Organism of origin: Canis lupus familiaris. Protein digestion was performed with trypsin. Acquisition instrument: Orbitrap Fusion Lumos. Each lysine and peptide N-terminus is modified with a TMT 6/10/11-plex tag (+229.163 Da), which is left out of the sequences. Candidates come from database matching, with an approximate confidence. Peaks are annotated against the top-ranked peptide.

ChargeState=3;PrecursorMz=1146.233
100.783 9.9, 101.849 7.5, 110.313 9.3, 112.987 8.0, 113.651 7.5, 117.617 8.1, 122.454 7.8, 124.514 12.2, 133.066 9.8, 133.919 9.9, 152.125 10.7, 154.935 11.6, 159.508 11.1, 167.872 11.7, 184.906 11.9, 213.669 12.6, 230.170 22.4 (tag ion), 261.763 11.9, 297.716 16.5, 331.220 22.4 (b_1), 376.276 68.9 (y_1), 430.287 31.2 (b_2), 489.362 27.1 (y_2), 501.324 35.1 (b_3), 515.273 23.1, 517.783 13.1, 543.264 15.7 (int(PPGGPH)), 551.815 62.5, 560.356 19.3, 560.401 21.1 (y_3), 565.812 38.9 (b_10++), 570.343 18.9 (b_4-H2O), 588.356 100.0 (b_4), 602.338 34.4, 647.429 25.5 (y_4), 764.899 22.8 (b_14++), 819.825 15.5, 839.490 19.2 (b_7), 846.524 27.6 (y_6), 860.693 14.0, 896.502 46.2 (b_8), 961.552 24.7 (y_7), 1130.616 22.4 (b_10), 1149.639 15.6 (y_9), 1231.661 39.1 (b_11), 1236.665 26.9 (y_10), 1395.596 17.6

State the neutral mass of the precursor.
The neutral mass is 3435.677 Da, from (m/z − 1.00728) × 3.

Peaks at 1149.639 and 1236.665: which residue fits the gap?
For a gap of 87.026, the match is serine (S), with residue mass 87.032.

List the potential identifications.
TVASPPGGPHTPAEGENDEQSSTDQASAIK
Reliability: 99%